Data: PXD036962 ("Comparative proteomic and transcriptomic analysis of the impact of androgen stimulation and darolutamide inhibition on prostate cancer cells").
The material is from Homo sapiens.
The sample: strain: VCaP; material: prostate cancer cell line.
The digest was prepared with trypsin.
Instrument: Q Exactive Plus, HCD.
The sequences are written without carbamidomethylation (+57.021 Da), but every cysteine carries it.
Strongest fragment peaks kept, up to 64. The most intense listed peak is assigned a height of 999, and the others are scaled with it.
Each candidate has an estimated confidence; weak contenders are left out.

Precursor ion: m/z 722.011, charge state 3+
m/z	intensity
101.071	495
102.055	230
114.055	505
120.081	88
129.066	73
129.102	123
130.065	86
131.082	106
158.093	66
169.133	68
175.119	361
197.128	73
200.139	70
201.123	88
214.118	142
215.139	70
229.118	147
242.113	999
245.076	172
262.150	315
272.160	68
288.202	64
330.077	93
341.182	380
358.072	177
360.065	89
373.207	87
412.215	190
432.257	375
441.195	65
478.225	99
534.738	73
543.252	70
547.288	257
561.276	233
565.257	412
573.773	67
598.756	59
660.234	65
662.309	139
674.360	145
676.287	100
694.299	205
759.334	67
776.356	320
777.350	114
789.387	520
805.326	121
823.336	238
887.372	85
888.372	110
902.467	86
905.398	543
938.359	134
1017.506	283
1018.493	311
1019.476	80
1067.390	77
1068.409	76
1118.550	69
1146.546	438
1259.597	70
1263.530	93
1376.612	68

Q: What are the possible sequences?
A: REFQLDLDEIENDN[Deamidated]GTVR
Probability correct: 99%

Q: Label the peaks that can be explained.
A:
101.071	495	imm(Q)
102.055	230	imm(E)
114.055	505	?
120.081	88	imm(F)
129.066	73	?
129.102	123	?
130.065	86	?
131.082	106	?
158.093	66	y1-NH3
169.133	68	?
175.119	361	y1
197.128	73	?
200.139	70	?
201.123	88	TV internal
214.118	142	?
215.139	70	?
229.118	147	LD internal
242.113	999	?
245.076	172	DE internal
262.150	315	?
272.160	68	?
288.202	64	?
330.077	93	?
341.182	380	?
358.072	177	?
360.065	89	?
373.207	87	?
412.215	190	?
432.257	375	y4
441.195	65	?
478.225	99	?
534.738	73	?
543.252	70	?
547.288	257	y5
561.276	233	b4
565.257	412	b9-NH3++
573.773	67	b9++
598.756	59	?
660.234	65	?
662.309	139	y6
674.360	145	b5
676.287	100	?
694.299	205	?
759.334	67	y7-NH3
776.356	320	y7
777.350	114	?
789.387	520	b6
805.326	121	?
823.336	238	?
887.372	85	y8-H2O
888.372	110	y8-NH3
902.467	86	b7
905.398	543	y8
938.359	134	?
1017.506	283	b8
1018.493	311	y9
1019.476	80	?
1067.390	77	?
1068.409	76	?
1118.550	69	a9
1146.546	438	b9
1259.597	70	?
1263.530	93	?
1376.612	68	?